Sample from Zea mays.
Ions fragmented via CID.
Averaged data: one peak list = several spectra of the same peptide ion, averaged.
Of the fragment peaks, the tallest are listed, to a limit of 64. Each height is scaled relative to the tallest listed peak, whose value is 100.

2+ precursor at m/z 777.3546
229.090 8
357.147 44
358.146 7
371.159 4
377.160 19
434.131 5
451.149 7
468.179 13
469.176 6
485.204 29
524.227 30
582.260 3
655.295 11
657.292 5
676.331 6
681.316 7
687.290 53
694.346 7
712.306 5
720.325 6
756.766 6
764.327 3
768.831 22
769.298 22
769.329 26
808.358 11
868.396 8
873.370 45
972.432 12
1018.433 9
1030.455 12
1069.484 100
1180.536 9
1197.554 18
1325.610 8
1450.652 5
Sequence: NNQQPVWYFN[Deamidated]DK [99%]
Modifications: deamidation on N10; Molecular formula: C71H96N18O22; Theoretical neutral mass: 1552.6947 Da; Explained intensity: 83%
Peak identities: {"377.160": "y3", "524.227": "y4", "687.290": "y5", "873.370": "y6", "972.432": "y7", "1069.484": "y8", "1197.554": "y9", "1325.610": "y10", "720.325": "y11^2", "229.090": "b2", "357.147": "b3", "485.204": "b4", "582.260": "b5", "681.316": "b6", "1030.455": "b8", "1180.536": "y9-NH3", "468.179": "b4-NH3", "768.831": "precursor-NH3^2", "371.159": "int NQQ", "808.358": "int PVWYFN[Deamidated]", "358.146": "b3 isotope", "469.176": "b4-NH3 isotope", "769.329": "precursor-NH3^2 isotope"}